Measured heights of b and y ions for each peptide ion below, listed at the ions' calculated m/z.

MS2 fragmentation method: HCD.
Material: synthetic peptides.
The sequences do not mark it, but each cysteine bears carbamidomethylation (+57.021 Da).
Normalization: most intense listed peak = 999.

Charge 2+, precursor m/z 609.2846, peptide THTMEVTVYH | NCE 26
156.077	999	y1
239.114	407	b2
319.140	207	y2
340.162	74	b3
558.761	73	y9^2
878.408	87	y7
979.455	295	y8
1062.492	161	b9

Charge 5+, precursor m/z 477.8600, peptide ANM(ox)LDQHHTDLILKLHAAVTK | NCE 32
147.113	799	y1
186.087	337	b2
248.160	476	y2
313.685	254	y6^2
327.547	76	y9^3
333.123	158	b3
347.229	260	y3
370.227	292	y7^2
402.936	66	y11^3
418.266	309	y4
434.274	420	y8^2
469.222	49	b12^3
489.303	449	y5
490.816	999	y9^2
520.647	252	y14^3
547.358	283	y10^2
566.333	268	y15^3
587.310	84	b15^3
590.246	321	b10^2
603.900	155	y11^2
609.020	78	y16^3
626.362	644	y6
646.788	150	b11^2
647.362	428	y17^3
661.414	105	y12^2
680.355	50	b18^3
685.057	148	y18^3
711.938	194	y13^2
739.446	482	y7
780.467	152	y14^2
867.541	191	y8
980.625	109	y9

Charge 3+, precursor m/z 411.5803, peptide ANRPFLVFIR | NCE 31
171.598	8	b3^2
175.119	358	y1
186.087	20	b2
218.139	42	y3^2
267.674	8	y4^2
288.203	223	y2
342.188	159	b3
350.200	33	b6^2
435.271	999	y3
439.241	29	b4
524.327	62	y8^2
534.340	698	y4
581.348	156	y9^2
586.310	581	b5
647.424	127	y5
699.394	420	b6
794.492	21	y6
798.462	40	b7
891.545	41	y7

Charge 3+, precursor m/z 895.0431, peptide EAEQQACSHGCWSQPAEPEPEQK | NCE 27
147.113	28	y1
201.087	133	b2
275.171	64	y2
330.130	67	b3
364.185	39	y6^2
404.214	8	y3
458.188	49	b4
501.267	513	y4
512.751	464	y9^2
549.717	14	b10^2
576.780	18	y10^2
586.247	53	b5
629.732	26	b11^2
630.309	17	y5
657.284	48	b6
722.772	37	b12^2
727.362	717	y6
766.288	53	b13^2
817.315	19	b7
830.317	63	b14^2
856.405	133	y7
878.844	10	b15^2
890.391	18	y15^2
914.362	15	b16^2
927.442	115	y8
933.907	24	y16^2
978.884	8	b17^2
1013.923	62	y17^2
1024.495	999	y9
1041.405	38	b9
1049.441	97	y18^2
1098.427	15	b10
1113.471	52	y19^2
1140.458	10	b20^2
1152.553	28	y10
1177.500	23	y20^2
1239.585	58	y11
1242.021	24	y21^2
1258.458	56	b11
1425.664	19	y12
1444.537	31	b12
1531.569	28	b13
1659.627	58	b14

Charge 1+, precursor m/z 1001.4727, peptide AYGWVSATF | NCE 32
235.108	506	b2
267.134	421	y2
292.129	999	b3
478.208	768	b4
577.277	529	b5

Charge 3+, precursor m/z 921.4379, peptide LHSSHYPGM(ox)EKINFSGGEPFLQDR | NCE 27
175.119	291	y1
251.150	764	b2
338.182	258	b3
418.204	177	y3
531.289	152	y4
562.273	398	b5
642.296	266	b11^2
698.838	397	b12^2
725.337	879	b6
755.859	355	b13^2
775.410	999	y6
829.393	499	b14^2
872.909	126	b15^2
929.931	135	b17^2
961.474	208	y8
994.452	208	b18^2
1018.495	776	y9
1019.489	919	y18^2
1101.020	177	y19^2
1105.527	947	y10
1155.489	101	b10
1213.066	238	y21^2
1252.596	412	y11
1256.582	445	y22^2
1366.639	809	y12
1479.723	306	y13

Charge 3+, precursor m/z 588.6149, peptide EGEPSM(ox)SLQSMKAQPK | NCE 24
187.071	66	b2
244.166	78	y2
316.114	79	b3
559.305	103	y10^2
632.823	192	y11^2
676.339	235	y12^2
724.865	999	y13^2
789.387	59	y14^2
817.897	55	y15^2

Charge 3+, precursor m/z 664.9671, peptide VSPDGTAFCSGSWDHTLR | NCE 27
175.119	54	y1
187.108	265	b2
263.658	37	y4^2
288.203	17	y2
389.251	38	y3
414.212	39	y6^2
457.728	14	y7^2
486.238	22	y8^2
526.310	99	y4
529.754	45	y9^2
609.770	157	y10^2
641.337	90	y5
683.304	201	y11^2
718.822	261	y12^2
769.346	92	y13^2
797.857	464	y14^2
827.416	73	y6
855.370	474	y15^2
903.897	999	y16^2
914.448	32	y7
947.413	128	y17^2
971.469	85	y8
1058.501	99	y9
1218.532	64	y10
1365.600	17	y11

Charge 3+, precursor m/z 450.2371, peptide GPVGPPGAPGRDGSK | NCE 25
147.113	23	y1
155.081	433	b2
254.150	99	b3
291.166	31	y3
311.171	96	b4
358.688	36	y7^2
394.206	5	y8^2
406.193	3	y4
408.224	10	b5
471.244	169	y10^2
505.277	5	b6
519.770	808	y11^2
529.773	4	b12^2
548.281	999	y12^2
562.294	15	y5
562.298	15	b7
597.815	375	y13^2
601.799	8	b14^2
633.336	7	b8
716.369	139	y7
787.406	12	y8
787.410	12	b10
844.427	42	y9
941.480	184	y10

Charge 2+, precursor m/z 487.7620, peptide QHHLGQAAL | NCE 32
132.102	721	y1
203.139	514	y2
266.125	87	b2
274.176	42	y3
287.148	284	b5^2
351.178	999	b6^2
386.696	978	b7^2
403.184	238	b3
422.215	180	b8^2
459.256	12	y5
516.268	106	b4
573.289	294	b5
701.348	354	b6
709.399	45	y7
772.385	305	b7
843.422	155	b8
846.458	21	y8